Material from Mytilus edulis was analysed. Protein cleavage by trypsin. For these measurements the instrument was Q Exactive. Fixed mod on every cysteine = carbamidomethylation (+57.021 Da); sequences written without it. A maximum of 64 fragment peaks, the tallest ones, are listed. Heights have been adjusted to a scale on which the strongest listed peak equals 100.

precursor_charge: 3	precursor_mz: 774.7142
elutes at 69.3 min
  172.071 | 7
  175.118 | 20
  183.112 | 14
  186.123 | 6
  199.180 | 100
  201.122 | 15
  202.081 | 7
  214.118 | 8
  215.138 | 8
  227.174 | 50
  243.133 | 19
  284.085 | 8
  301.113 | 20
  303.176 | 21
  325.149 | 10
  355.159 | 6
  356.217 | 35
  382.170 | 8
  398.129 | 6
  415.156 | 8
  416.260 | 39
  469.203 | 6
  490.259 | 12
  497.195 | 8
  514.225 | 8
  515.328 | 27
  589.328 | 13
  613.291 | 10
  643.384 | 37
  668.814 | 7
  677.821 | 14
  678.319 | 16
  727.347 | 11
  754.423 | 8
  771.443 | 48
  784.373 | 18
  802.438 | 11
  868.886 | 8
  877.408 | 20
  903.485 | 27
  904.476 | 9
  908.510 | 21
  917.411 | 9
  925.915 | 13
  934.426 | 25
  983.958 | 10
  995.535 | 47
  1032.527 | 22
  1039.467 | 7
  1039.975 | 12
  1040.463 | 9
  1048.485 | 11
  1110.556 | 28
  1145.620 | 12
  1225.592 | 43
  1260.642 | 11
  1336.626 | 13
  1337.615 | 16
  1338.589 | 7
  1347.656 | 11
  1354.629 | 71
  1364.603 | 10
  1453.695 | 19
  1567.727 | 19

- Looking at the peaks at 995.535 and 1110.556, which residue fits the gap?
  The observed gap, 115.021, agrees with the residue mass of aspartate (D), 115.027.

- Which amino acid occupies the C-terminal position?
  Arginine, i.e. R.

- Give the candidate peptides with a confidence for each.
    IIEVNGENVEDDSHQQVIQR	0.99

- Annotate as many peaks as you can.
  int. NG: 172.071
y1+: 175.118
int. VN-CO: 186.123
a2+: 199.180
int. VN: 214.118
int. IE-CO: 215.138
b2+: 227.174
int. IE: 243.133
int. NGE: 301.113
y2+: 303.176
b3+: 356.217
int. NGEN: 415.156
y3+: 416.260
y4+: 515.328
y10++: 613.291
y5+: 643.384
y11-H2O++: 668.814
y11++: 677.821
y11++ 13C: 678.319
y12++: 727.347
y6-NH3+: 754.423
y6+: 771.443
y13++: 784.373
y15-NH3++: 868.886
y15++: 877.408
y7+: 908.510
y16-NH3++: 925.915
y16++: 934.426
y17++: 983.958
y8+: 995.535
y18-H2O++: 1039.467
y18-NH3++: 1039.975
y18++: 1048.485
y9+: 1110.556
y10+: 1225.592
y11-H2O+: 1336.626
y11-NH3+: 1337.615
y11+: 1354.629
y12+: 1453.695
y13+: 1567.727
Looks chimeric with: NSSDLETNVVSVER [z=2] - b2+ 202.081, y4+ 490.259, y5+ 589.328, y7+ 802.438, y8+ 903.485, y9+ 1032.527, y11+ 1260.642